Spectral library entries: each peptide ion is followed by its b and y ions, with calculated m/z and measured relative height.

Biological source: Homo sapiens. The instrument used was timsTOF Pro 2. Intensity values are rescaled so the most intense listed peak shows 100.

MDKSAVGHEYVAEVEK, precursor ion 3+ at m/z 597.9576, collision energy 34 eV
276.155, 53.1 <y2> | 375.224, 86.4 <y3> | 413.697, 45.7 <b8++> | 478.219, 40.7 <b9++> | 504.266, 59.3 <y4> | 559.750, 49.4 <b10++>
575.304, 34.6 <y5> | 580.783, 100.0 <y10++> | 644.803, 58.0 <b12++> | 674.372, 29.6 <y6> | 689.329, 49.4 <b7> | 709.352, 25.9 <y13++>
830.912, 72.9 <y15++> | 837.435, 28.4 <y7> | 966.478, 64.2 <y8> | 1118.494, 54.3 <b10> | 1160.558, 45.7 <y10> | 1217.562, 51.9 <b11>

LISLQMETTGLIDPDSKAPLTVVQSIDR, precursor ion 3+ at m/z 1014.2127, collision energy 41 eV
314.207, 51.6 <b3> | 555.350, 21.5 <b5> | 564.325, 60.2 <y10++> | 618.321, 11.8 <y5> | 686.391, 35.5 <b6> | 707.407, 23.7 <y13++>
717.389, 48.4 <y6> | 813.446, 25.8 <y15++> | 917.505, 10.8 <y8> | 957.498, 72.0 <b18++> | 1012.555, 16.1 <y19++> | 1017.529, 33.3 <b9>
1030.589, 34.4 <y9> | 1062.567, 37.6 <b20++> | 1063.079, 33.3 <y20++> | 1074.550, 22.6 <b10> | 1113.090, 44.1 <b21++> | 1113.602, 51.6 <y21++>
1127.642, 12.9 <y10> | 1178.124, 100.0 <y22++> | 1187.634, 25.8 <b11> | 1243.644, 41.9 <y23++> | 1276.188, 10.8 <b24++> | 1300.718, 10.8 <b12>
1307.673, 24.7 <y24++> | 1407.731, 33.3 <y26++> | 1413.806, 25.8 <y13> | 1415.745, 36.5 <b13>

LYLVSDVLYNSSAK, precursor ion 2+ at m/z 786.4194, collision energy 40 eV
218.150, 7.1 <y2> | 277.155, 100.0 <b2> | 390.239, 60.9 <b3> | 392.214, 27.2 <y4> | 489.307, 41.4 <b4> | 506.257, 44.4 <y5>
576.339, 6.5 <b5> | 669.320, 40.2 <y6> | 691.366, 22.5 <b6> | 782.404, 39.6 <y7> | 790.435, 6.5 <b7> | 881.473, 23.7 <y8>
996.500, 35.5 <y9> | 1083.532, 69.8 <y10> | 1180.625, 5.9 <b10> | 1182.600, 52.7 <y11> | 1295.684, 6.5 <y12> | 1458.747, 15.4 <y13>

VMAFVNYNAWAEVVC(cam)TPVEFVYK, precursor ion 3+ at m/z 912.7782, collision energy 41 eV
548.290, 100.0 <b5> | 621.315, 81.8 <y10++> | 685.356, 14.3 <y5> | 1010.476, 19.5 <b9> | 1142.555, 31.2 <y9> | 1144.556, 15.6 <y19++>
1241.624, 15.6 <y10> | 1495.704, 31.2 <b13> | 1594.772, 15.6 <b14>

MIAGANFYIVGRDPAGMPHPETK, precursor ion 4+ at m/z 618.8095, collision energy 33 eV
316.169, 52.3 <b3> | 354.687, 80.4 <y6++> | 444.228, 9.3 <b5> | 474.256, 100.0 <y4> | 590.277, 25.2 <y11++> | 611.315, 34.6 <y5>
696.838, 34.6 <y13++> | 704.856, 54.2 <b13++> | 708.367, 40.2 <y6> | 746.372, 55.1 <y14++> | 802.914, 36.5 <y15++> | 839.408, 10.3 <y7>
884.446, 56.1 <y16++> | 896.429, 10.3 <y8> | 1064.519, 51.4 <y10> | 1079.031, 10.3 <y20++> | 1491.737, 68.2 <y14>